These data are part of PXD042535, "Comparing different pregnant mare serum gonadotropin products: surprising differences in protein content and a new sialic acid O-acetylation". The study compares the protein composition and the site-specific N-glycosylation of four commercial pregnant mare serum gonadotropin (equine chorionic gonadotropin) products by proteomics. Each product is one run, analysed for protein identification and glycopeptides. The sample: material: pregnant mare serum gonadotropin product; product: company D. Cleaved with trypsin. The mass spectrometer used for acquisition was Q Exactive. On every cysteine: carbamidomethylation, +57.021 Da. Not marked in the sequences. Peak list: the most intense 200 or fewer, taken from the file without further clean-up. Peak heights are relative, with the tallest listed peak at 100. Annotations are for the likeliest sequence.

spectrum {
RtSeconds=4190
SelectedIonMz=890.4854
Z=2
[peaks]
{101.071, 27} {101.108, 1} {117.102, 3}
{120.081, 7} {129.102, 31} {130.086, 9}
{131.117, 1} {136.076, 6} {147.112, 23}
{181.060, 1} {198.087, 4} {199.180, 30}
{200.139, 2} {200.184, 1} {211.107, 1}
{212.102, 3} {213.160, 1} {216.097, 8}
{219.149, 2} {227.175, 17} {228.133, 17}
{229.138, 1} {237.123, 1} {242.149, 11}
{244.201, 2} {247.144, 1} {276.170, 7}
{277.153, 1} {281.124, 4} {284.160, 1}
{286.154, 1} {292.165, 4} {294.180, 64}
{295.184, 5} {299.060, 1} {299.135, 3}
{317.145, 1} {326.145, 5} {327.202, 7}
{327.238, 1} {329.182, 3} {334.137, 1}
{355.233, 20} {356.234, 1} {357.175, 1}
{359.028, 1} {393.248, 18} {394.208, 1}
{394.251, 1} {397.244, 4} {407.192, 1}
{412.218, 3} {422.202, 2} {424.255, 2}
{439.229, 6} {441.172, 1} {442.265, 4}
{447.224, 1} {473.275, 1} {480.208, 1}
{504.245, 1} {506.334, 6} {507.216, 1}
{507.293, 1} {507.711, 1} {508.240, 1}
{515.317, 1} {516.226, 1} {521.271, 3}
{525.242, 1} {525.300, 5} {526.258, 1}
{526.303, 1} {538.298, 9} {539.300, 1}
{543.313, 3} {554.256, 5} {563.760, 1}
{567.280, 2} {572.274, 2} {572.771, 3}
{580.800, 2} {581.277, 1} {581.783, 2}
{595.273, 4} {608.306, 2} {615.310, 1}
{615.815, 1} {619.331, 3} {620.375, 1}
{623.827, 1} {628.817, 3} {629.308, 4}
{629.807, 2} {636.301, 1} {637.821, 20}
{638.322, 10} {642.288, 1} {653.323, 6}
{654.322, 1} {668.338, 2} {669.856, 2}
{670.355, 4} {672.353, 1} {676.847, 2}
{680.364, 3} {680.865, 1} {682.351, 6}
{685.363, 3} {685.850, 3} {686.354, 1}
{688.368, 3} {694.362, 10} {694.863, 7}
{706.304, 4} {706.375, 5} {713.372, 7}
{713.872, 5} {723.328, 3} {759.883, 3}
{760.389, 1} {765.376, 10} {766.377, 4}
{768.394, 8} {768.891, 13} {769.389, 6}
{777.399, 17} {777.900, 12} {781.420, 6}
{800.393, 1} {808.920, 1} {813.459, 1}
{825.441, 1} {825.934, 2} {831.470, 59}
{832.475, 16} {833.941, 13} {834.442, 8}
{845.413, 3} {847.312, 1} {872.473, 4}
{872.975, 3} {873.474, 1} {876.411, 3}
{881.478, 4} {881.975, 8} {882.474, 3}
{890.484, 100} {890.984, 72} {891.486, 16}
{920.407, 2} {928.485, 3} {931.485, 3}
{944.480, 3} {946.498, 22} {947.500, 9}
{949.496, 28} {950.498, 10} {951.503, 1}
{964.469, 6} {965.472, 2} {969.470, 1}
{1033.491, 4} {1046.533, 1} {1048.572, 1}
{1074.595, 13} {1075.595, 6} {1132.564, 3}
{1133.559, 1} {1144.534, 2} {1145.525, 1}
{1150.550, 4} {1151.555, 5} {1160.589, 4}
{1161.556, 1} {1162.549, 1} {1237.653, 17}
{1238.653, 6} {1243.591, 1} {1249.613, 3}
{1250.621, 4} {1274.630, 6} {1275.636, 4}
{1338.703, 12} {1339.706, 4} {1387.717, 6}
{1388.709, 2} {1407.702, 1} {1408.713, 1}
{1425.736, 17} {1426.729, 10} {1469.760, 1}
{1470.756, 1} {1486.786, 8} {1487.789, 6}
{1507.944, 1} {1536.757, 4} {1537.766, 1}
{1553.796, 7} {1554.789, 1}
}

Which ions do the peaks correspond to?
- 101.07: Imm-Q
- 101.11: Imm-K
- 120.08: Imm-F
- 129.10: y1-H2O
- 130.09: y1-NH3
- 136.08: Imm-Y
- 147.11: y1
- 198.09: int. QS-H2O
- 199.18: a2
- 200.14: int. NL-CO
- 200.18: a2 iso1
- 212.10: int. PN
- 213.16: int. LV
- 216.10: int. QS
- 219.15: int. VF-CO
- 227.18: b2
- 228.13: int. NL
- 229.14: int. NL iso1
- 242.15: int. LQ
- 247.14: int. VF
- 276.17: y2-H2O
- 277.15: y2-NH3
- 292.17: int. YK
- 294.18: y2
- 295.18: y2 iso1
- 299.14: int. QST-H2O
- 317.15: int. QST
- 326.15: int. PNN
- 327.20: int. NLV
- 327.24: a3
- 329.18: int. LQS
- 355.23: b3
- 356.23: b3 iso1
- 393.25: y3
- 394.25: y3 iso1
- 407.19: int. YKD
- 424.26: b4-H2O
- 439.23: int. PNNL
- 441.17: int. DPNN
- 442.27: b4
- 480.21: int. QSTY
- 504.25: int. YKDP
- 506.33: y4
- 508.24: int. TYKD
- 515.32: a5
- 525.30: b5-H2O
- 526.30: b5-H2O iso1
- 538.30: int. PNNLV
- 539.30: int. PNNLV iso1
- 543.31: b5
- 580.80: b10++
- 619.33: y10++
- 620.38: y5
- 628.82: b11-H2O++
- 629.31: b11-NH3++
- 629.81: b11-NH3++ iso1
- 637.82: b11++
- 638.32: b11++ iso1
- 669.86: y11++
- 685.36: b12-H2O++
- 685.85: b12-NH3++
- 686.35: b12-NH3++ iso1
- 688.37: b6-H2O
- 694.36: b12++
- 694.86: b12++ iso1
- 706.38: b6
- 713.37: y12++
- 713.87: y12++ iso1
- 768.39: y13-H2O++
- 768.89: y13-NH3++
- 769.39: y13-NH3++ iso1
- 777.40: y13++
- 777.90: y13++ iso1
- 808.92: b14-NH3++
- 831.47: y7
- 832.48: y7 iso1
- 833.94: y14++
- 834.44: y14++ iso1
- 881.48: prec-H2O++
- 881.98: prec-NH3++
- 882.47: prec-NH3++ iso1
- 890.48: prec++
- 890.98: prec++ iso1
- 891.49: prec++ iso2
- 928.49: y8-H2O
- 931.49: b8-H2O
- 946.50: y8
- 947.50: y8 iso1
- 949.50: b8
- 950.50: b8 iso1
- 951.50: b8 iso2
- 1074.60: y9
- 1075.60: y9 iso1
- 1160.59: b10
- 1237.65: y10
- 1238.65: y10 iso1
- 1274.63: b11
- 1275.64: b11 iso1
- 1338.70: y11
- 1339.71: y11 iso1
- 1387.72: b12
- 1388.71: b12 iso1
- 1408.71: y12-NH3
- 1425.74: y12
- 1426.73: y12 iso1
- 1469.76: b13-NH3
- 1470.76: b13-NH3 iso1
- 1486.79: b13
- 1487.79: b13 iso1
- 1536.76: y13-NH3
- 1537.77: y13-NH3 iso1
- 1553.80: y13
- 1554.79: y13 iso1

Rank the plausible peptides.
{"ILQSTYKDPNNLVFK": 0.99}

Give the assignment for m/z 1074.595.
m/z 1074.595 is identified as y9, representing the last 9 residues (KDPNNLVFK), charge 1+.